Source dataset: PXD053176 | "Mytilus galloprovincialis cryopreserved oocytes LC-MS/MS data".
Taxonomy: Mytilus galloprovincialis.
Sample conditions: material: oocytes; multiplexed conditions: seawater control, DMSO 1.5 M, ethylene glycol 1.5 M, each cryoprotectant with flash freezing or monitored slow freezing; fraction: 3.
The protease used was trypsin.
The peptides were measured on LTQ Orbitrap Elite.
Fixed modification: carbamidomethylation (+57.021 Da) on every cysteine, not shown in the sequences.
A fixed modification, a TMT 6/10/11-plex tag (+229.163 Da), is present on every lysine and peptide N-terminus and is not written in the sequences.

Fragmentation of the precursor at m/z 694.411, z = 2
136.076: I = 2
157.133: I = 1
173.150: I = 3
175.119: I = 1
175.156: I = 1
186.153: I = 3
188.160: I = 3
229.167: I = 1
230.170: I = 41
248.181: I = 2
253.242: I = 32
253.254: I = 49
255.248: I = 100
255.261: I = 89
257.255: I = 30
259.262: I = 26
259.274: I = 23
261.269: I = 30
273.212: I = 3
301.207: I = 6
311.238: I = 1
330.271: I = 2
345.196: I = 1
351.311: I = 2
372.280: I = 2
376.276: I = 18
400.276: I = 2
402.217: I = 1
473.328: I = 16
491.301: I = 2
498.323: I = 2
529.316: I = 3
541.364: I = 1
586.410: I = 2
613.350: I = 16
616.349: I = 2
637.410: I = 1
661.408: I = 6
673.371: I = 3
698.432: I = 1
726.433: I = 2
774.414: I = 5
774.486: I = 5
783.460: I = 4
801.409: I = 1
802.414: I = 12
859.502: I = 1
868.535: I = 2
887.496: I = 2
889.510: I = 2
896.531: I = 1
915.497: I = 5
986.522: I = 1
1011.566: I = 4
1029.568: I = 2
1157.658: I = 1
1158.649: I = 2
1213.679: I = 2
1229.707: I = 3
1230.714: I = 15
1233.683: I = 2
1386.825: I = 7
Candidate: AVESGEIPK, fairly confident, 90%
Modified residues: only the fixed ones; Monoisotopic mass: 1386.8124 Da; Share of listed intensity explained: 20%; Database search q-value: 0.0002; Taxon: Mytilus galloprovincialis; Neutral mass: 1386.807 Da; Order taken from the database: none
What each peak is: 376.276 -> y1, 473.328 -> y2, 586.410 -> y3, 859.502 -> y6, 301.207 -> b1, 400.276 -> b2, 529.316 -> b3, 616.349 -> b4, 673.371 -> b5, 802.414 -> b6, 915.497 -> b7, 698.432 -> y4-17, 273.212 -> a1, 372.280 -> a2, 774.414 -> a6, 230.170 -> whole tag